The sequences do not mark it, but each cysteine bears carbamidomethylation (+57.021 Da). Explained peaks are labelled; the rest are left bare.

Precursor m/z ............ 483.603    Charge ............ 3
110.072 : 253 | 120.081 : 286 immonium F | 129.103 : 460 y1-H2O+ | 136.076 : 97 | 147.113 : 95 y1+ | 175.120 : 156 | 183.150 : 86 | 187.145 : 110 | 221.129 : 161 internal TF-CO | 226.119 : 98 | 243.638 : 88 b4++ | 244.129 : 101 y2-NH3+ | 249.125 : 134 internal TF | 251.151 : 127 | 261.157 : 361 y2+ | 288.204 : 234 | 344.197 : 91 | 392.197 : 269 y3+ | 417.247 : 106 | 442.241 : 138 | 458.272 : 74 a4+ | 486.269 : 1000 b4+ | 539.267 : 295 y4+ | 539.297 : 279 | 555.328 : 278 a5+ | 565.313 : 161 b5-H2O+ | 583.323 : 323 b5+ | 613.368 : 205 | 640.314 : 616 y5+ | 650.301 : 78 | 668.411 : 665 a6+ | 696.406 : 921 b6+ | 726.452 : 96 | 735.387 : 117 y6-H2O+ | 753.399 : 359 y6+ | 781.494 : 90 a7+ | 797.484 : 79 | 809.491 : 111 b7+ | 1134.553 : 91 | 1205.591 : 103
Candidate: LRDTPILTFMNK (99%)
Modifications: none
Formula: C65H109N17O18S
Cleavages seen: 8 of 11
Residues whose order the peaks leave open: L1-T4

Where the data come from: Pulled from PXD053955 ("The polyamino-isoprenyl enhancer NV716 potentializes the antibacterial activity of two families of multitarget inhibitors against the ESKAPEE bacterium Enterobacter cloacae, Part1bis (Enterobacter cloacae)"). The biological source of the sample is Enterobacter cloacae. Recorded for this sample: strain: ATCC 23355; material: cell lysate; extract: streptavidin enrichment of click-labelled proteins. Peptides were generated by digestion with trypsin. MS instrument: Q Exactive Plus. Charge deconvolution was applied to those fragments whose charge was readable.